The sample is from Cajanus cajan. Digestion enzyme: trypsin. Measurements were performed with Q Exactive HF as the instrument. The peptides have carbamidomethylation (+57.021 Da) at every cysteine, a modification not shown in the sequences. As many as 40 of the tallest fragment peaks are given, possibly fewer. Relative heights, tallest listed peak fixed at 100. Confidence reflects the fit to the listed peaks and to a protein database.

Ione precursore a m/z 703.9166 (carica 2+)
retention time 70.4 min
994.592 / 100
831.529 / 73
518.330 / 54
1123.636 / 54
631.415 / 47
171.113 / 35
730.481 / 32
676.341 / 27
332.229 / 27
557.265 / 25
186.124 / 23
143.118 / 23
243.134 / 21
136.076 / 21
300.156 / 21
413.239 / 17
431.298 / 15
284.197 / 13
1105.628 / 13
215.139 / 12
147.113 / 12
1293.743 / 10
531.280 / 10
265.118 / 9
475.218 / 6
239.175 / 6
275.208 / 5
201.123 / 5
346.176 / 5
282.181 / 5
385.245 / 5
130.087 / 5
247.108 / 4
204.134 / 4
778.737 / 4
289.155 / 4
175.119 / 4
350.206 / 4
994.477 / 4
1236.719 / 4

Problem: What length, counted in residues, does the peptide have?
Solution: 13 residues long.

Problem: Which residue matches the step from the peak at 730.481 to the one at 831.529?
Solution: It works out to 101.048, which fits threonine (T) (residue mass 101.048).

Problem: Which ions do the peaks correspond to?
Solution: 130.087 [y(1)-NH3]; 136.076 [Imm-Y]; 143.118 [a(2)]; 147.113 [y(1)]; 171.113 [b(2)]; 186.124 [int(GK)]; 201.123 [int(TV)]; 215.139 [int(LE-CO)]; 243.134 [int(LE)]; 247.108 [int(YT-H2O)]; 265.118 [int(YT)]; 275.208 [y(2)]; 284.197 [b(3)]; 300.156 [int(GLE)]; 332.229 [y(3)]; 385.245 [a(4)]; 413.239 [b(4)]; 431.298 [y(4)]; 518.330 [y(5)]; 631.415 [y(6)]; 730.481 [y(7)]; 831.529 [y(8)]; 994.592 [y(9)]; 1105.628 [y(10)-H2O]; 1123.636 [y(10)]; 1236.719 [y(11)]; 1293.743 [y(12)]

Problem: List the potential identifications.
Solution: LGLEYTVISVGKK (confidence 0.99)

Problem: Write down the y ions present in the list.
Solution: y1, y2, y3, y4, y5, y6, y7, y8, y9, y10, y11 and y12.

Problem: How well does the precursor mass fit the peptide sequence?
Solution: The deviation from the calculated m/z of 703.9163 is +0.4 ppm.

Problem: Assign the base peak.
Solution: The ion y(9) gives the peak at m/z 994.592; it corresponds to the last 9 residues (YTVISVGKK), charge 1+.